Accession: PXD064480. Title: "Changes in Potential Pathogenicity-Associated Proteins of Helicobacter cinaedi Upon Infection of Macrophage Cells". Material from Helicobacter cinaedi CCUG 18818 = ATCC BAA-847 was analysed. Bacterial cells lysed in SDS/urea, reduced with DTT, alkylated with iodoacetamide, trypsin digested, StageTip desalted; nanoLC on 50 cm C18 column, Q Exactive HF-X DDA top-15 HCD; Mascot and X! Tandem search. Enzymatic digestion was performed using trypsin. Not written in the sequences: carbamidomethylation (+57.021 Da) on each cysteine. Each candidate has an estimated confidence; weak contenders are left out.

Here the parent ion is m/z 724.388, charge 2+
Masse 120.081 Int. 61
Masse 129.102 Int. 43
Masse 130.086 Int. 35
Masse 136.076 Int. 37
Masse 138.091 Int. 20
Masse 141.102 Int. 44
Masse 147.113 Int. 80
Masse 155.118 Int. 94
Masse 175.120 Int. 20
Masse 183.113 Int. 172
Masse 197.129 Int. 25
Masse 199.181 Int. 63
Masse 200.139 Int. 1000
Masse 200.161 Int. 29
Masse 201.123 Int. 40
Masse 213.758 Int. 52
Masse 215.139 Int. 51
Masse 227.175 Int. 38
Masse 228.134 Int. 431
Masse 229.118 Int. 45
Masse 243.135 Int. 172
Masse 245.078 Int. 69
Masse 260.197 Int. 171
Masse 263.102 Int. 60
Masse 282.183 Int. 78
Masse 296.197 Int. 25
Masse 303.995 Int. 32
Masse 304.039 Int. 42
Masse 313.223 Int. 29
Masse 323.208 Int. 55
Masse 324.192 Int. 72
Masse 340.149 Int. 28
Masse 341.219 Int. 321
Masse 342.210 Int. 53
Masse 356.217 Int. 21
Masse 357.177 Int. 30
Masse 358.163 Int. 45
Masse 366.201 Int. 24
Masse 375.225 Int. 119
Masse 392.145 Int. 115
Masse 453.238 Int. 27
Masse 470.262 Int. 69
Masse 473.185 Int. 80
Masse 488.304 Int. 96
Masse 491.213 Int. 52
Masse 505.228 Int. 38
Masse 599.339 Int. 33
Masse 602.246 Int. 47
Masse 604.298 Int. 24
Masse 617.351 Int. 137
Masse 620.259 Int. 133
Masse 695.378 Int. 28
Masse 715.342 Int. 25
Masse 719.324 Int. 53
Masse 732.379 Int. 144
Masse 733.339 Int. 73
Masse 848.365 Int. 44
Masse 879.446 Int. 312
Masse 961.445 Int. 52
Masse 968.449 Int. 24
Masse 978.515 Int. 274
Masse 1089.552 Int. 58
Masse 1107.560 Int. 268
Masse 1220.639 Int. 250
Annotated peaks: 120.081 [F immonium]; 129.102 [y1-H2O]; 130.086 [y1-NH3]; 147.113 [y1]; 199.181 [internal LL-CO]; 200.139 [a2]; 201.123 [internal EV-CO]; 215.139 [internal LE-CO]; 227.175 [internal LL]; 228.134 [b2]; 229.118 [internal EV]; 243.135 [internal LE]; 245.078 [internal DE]; 260.197 [y2]; 263.102 [internal FD]; 313.223 [a3]; 323.208 [b3-H2O]; 324.192 [b3-NH3]; 340.149 [internal DEL-H2O]; 341.219 [b3]; 356.217 [internal LLE]; 358.163 [internal DEL]; 375.225 [y3]; 392.145 [internal FDE]; 453.238 [b4-NH3]; 470.262 [b4]; 473.185 [internal DELD]; 488.304 [y4]; 491.213 [internal EVFD]; 505.228 [internal FDEL]; 599.339 [y5-H2O]; 617.351 [y5]; 732.379 [y6]; 879.446 [y7]; 978.515 [y8]; 1089.552 [y9-H2O]; 1107.560 [y9]; 1220.639 [y10]
Likeliest peptide: NLLEVFDELDLK
Reliability: 0.99
Lower-ranked matches: -
PTMs: none